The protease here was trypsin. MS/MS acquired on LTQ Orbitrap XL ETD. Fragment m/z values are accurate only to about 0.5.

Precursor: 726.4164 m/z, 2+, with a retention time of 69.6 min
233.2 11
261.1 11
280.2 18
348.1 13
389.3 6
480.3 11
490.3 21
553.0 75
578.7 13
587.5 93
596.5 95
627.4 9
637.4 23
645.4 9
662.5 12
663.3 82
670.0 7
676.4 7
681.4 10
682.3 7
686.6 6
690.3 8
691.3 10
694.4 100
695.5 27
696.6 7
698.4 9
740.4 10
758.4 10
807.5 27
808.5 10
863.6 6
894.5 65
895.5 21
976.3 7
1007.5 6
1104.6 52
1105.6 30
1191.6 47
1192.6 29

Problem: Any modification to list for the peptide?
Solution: No, none.

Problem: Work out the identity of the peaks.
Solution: 389.3 (y3 +TLR), 490.3 (y4 +T), 637.4 (y5 +F), 694.4 (y6 +G), 807.5 (y7 +L), 894.5 (y8 +S), 1007.5 (y9 +L), 1104.6 (y10 +P), 553.0 (y10^2), 1191.6 (y11 +S), 596.5 (y11^2), 670.0 (y12^2 +F), 261.1 (b2 +IF), 348.1 (b3 +S), 645.4 (b6 +PLS), 758.4 (b7 +L), 676.4 (y6-H2O), 587.5 (y11-H2O^2), 627.4 (b6-H2O), 740.4 (b7-H2O), 233.2 (a2), 695.5 (y6 M+1), 808.5 (y7 M+1), 895.5 (y8 M+1), 1105.6 (y10 M+1), 1192.6 (y11 M+1)

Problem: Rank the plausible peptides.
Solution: IFSPLSLGFTTLR
Confidence: 99%
Runners-up: nothing close

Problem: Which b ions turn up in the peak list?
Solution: b2, b3, b6 and b7.

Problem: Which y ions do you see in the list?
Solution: y3, y4, y5, y6, y7, y8, y9, y10, y11 and y12.

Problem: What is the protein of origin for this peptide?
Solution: 2,4-dienoyl-coa reductase fadh1 (TCDM_09004, V5AR23), residues 8 to 20.